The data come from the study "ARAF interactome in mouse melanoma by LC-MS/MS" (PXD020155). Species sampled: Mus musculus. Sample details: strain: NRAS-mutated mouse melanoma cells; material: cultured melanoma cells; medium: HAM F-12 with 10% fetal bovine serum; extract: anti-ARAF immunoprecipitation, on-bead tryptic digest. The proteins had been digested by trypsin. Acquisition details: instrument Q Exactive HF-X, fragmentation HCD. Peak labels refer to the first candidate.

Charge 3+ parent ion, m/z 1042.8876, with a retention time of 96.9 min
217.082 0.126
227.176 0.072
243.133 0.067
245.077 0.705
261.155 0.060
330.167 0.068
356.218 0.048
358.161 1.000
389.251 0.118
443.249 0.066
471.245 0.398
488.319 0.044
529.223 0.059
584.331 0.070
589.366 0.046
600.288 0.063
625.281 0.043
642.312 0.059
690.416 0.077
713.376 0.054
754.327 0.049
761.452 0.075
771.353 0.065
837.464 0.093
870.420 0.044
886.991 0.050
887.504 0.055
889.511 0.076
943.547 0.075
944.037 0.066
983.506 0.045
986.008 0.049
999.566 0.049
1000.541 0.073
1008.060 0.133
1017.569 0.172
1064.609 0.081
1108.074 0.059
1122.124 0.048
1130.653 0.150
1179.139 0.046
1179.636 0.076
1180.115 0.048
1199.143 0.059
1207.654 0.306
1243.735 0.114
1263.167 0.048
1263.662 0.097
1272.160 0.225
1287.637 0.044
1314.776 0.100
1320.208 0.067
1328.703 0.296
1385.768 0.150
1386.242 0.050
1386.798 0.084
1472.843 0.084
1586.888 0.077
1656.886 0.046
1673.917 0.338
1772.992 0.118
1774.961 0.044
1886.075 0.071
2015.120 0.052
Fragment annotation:
- y2 +NK, 261.155
- y3 +K, 389.251
- y4 +V, 488.319
- y5 +T, 589.366
- y6 +T, 690.416
- y7 +A, 761.452
- y8 +Q, 889.511
- y9 +Q, 1017.569
- y10 +I, 1130.653
- y11 +L, 1243.735
- y12 +A, 1314.776
- y14 +SA, 1472.843
- y15 +N, 1586.888
- y16 +S, 1673.917
- y16²⁺, 837.464
- y17 +V, 1772.992
- y17²⁺, 886.991
- y18 +L, 1886.075
- y18²⁺, 943.547
- y19 +E, 2015.120
- y19²⁺, 1008.060
- y20²⁺ +I, 1064.609
- y21²⁺ +D, 1122.124
- y22²⁺ +N, 1179.139
- y23²⁺ +G, 1207.654
- y24²⁺ +E, 1272.160
- y25²⁺ +L, 1328.703
- b2 +DE, 245.077
- b3 +L, 358.161
- b4 +I, 471.245
- b5 +L, 584.331
- b6 +E, 713.376
- y9-H2O, 999.566
- y9-NH3, 1000.541
- y16-NH3, 1656.886
- y23-NH3²⁺, 1199.143
- y24-H2O²⁺, 1263.167
- y24-NH3²⁺, 1263.662
- y25-NH3²⁺, 1320.208
- a2, 217.082
- a3, 330.167
- a4, 443.249
- int(LI), 227.176
- int(EL), 243.133
- int(ELI), 356.218
- y22²⁺ isotope, 1179.636
Sequence: DELILEGNDIELVSNSAALIQQATTVKNK, probability 99%
PTMs: none | Theoretical neutral mass: 3125.6456 Da | Mass error: -1.5 ppm | Intensity explained: 85% | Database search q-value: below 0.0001 | Measured neutral mass: 3125.641 Da | Residues whose order the peaks leave open: D1-E2, S16-A17, N28-K29